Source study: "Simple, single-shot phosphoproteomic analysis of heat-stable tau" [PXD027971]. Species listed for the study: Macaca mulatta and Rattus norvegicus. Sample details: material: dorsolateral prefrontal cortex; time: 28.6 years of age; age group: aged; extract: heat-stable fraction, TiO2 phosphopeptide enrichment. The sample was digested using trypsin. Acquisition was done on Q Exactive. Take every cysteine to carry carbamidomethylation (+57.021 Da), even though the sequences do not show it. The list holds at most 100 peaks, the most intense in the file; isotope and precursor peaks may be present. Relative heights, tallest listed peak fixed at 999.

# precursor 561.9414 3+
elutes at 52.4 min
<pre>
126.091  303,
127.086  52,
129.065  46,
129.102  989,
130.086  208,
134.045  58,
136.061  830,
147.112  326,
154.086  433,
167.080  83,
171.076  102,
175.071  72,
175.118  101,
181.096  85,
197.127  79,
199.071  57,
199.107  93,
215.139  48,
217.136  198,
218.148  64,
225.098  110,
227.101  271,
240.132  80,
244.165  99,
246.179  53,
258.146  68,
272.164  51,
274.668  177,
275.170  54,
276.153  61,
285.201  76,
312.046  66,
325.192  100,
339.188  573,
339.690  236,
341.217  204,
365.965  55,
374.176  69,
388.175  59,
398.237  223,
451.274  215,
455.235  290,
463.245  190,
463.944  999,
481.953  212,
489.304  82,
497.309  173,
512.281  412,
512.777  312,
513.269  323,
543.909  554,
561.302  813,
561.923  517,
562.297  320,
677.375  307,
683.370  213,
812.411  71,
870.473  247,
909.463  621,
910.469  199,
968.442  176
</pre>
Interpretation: RKPS(ph)PEPEGEVGPPK
Conf.: 0.99
PTMs: phosphorylation on S4
Formula: C70H115N20O26P
Monoisotopic mass: 1682.8029 Da
Precursor error: -0.3 ppm
Explained intensity: 38%
Residues whose order the peaks leave open: R1-K2, P3-E6, G9-E10
Labelled peaks: 129.102 [y1-H2O+] | 909.463 [y9+] | 339.188 [b6-H3PO4++] | 147.112 [y1+] | 677.375 [b6-H3PO4+] | 455.235 [y9++] | 339.690 [b6-H3PO4++ isotope] | 398.237 [y4+] | 451.274 [b4-H3PO4+] | 683.370 [y7+] | 130.086 [y1-NH3+] | 341.217 [y3+] | 910.469 [y9+ isotope] | 274.668 [b5-H3PO4++] | 497.309 [y5+] | 244.165 [y2+] | 285.201 [b2+] | 812.411 [y8+] | 388.175 [b6++] | 275.170 [b5-H3PO4++ isotope]